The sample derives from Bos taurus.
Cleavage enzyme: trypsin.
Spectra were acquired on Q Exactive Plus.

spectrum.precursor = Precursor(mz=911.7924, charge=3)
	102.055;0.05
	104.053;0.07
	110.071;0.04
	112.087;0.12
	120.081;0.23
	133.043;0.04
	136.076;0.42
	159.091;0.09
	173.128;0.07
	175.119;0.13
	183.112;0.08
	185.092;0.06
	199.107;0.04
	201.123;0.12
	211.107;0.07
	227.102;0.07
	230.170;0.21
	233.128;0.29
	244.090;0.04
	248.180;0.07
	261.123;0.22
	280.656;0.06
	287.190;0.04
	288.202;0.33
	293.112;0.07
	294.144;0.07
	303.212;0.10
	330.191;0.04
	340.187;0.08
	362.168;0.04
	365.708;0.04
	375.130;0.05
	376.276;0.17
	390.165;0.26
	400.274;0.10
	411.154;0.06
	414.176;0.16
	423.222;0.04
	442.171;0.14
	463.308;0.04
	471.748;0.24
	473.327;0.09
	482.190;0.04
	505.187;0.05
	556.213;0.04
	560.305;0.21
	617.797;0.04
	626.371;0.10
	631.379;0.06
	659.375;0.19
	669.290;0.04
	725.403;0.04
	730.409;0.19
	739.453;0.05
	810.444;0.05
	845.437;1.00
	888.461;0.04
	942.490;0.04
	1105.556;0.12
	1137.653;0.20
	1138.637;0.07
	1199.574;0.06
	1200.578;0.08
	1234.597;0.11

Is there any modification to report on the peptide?
Yes, as follows: a TMT 6/10/11-plex tag on the N-terminus, carbamidomethylation on C3 and oxidation on M13.

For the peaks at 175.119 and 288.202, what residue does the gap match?
The match is leucine or isoleucine (L/I): gap 113.083, residue mass 113.084.

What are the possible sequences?
1. (tmt)-GIC(cam)VADPYEVTVM(ox)QDFFIDLR 0.90

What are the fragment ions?
  175.119 y(1)
  288.202 y(2)
  810.444 y(6)
  1200.578 y(9)
  287.190 b(1)
  400.274 b(2)
  560.305 b(3)
  659.375 b(4)
  730.409 b(5)
  845.437 b(6)
  942.490 b(7)
  1105.556 b(8)
  1234.597 b(9)
  631.379 a(4)
  173.128 int. VT-CO
  183.112 int. VT-H2O
  201.123 int. VT
  233.128 int. PY-CO
  261.123 int. PY
  293.112 int. YE
  390.165 int. PYE
  102.055 immonium E
  104.053 immonium M
  112.087 immonium R-NH3
  120.081 immonium F
  133.043 immonium C(cam)
  136.076 immonium Y
  230.170 whole tag

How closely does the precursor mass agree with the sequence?
The computed m/z is 911.7870; the error is therefore +5.9 ppm.

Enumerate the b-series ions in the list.
b1, b2, b3, b4, b5, b6, b7, b8 and b9.

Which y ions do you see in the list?
y1, y2, y6 and y9.